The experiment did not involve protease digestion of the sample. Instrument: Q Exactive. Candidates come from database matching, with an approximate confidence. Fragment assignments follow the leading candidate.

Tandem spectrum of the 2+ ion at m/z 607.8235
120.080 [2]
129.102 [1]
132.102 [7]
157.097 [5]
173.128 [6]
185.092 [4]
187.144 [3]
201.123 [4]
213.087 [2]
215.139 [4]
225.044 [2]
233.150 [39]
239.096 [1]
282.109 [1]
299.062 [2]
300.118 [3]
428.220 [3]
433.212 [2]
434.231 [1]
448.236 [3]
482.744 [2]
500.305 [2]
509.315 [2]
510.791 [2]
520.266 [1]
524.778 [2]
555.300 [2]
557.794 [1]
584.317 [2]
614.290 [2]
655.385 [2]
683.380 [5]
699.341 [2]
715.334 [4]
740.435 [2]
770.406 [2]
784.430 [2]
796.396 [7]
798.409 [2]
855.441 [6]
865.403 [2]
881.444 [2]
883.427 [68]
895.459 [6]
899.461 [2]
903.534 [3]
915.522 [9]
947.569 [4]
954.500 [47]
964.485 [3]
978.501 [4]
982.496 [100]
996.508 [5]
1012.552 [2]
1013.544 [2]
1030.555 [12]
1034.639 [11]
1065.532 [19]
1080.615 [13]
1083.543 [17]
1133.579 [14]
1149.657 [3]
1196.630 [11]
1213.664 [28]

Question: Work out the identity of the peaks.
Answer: {"132.102": "y1", "233.150": "y2", "500.305": "y5", "915.522": "y9", "1030.555": "y10", "185.092": "b2", "300.118": "b3", "614.290": "b6", "715.334": "b7", "883.427": "b9", "982.496": "b10", "1083.543": "b11", "215.139": "y2-H2O", "740.435": "y7-NH3", "1012.552": "y10-H2O", "555.300": "y11-H2O^2", "282.109": "b3-H2O", "433.212": "b9-H2O^2", "964.485": "b10-H2O", "482.744": "b10-H2O^2", "1065.532": "b11-H2O", "157.097": "a2", "954.500": "a10", "173.128": "int. VT-CO", "201.123": "int. VT", "213.087": "int. PD"}

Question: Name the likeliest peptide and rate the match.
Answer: SPDGTRTPAVTL, confident

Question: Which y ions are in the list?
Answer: y1, y2, y5, y9 and y10.

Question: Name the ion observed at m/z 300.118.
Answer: The ion b3 gives the peak at m/z 300.118; it corresponds to the first 3 residues (SPD), charge 1+.

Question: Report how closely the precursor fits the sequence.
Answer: Theoretical m/z 607.8224; mass error +1.8 ppm.